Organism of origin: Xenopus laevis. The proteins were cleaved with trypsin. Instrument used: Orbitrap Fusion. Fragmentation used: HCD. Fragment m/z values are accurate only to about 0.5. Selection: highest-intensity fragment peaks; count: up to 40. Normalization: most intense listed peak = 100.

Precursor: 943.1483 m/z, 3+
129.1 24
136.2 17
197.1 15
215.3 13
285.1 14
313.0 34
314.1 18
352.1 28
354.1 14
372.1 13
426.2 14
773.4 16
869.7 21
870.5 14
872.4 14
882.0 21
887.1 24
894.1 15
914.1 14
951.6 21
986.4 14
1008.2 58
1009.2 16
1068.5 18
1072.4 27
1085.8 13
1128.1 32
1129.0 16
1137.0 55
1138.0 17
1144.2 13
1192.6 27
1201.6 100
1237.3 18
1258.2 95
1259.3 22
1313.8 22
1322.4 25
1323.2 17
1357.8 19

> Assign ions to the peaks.
- y6+, 773.4
- y7+ +V, 872.4
- y15++, 887.1
- y16++ +E, 951.6
- y17++ +L, 1008.2
- y18++ +E, 1072.4
- y19++ +E, 1137.0
- y20++ +E, 1201.6
- y21++ +L, 1258.2
- y22++ +Q, 1322.4
- y22+++, 882.0
- y23++ +A, 1357.8
- b3+ +IAQ, 313.0
- b4+ +L, 426.2
- y1-H2O+, 129.1
- y19-H2O++, 1128.1
- y20-H2O++, 1192.6
- a3+, 285.1

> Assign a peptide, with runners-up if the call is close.
1. IAQLEEELEEEQGNTELVNDRLKK: 99%

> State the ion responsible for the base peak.
What appears at m/z 1201.6 is y20++, namely the last 20 residues (EEELEEEQGNTELVNDRLKK), charge 2+.

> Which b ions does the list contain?
b3 and b4.

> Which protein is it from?
Myosin-9 (myh9.L, O93522), residues 1731 to 1754 (shared; other genes: 1).

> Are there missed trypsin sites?
2 left uncut: after R21 and K23.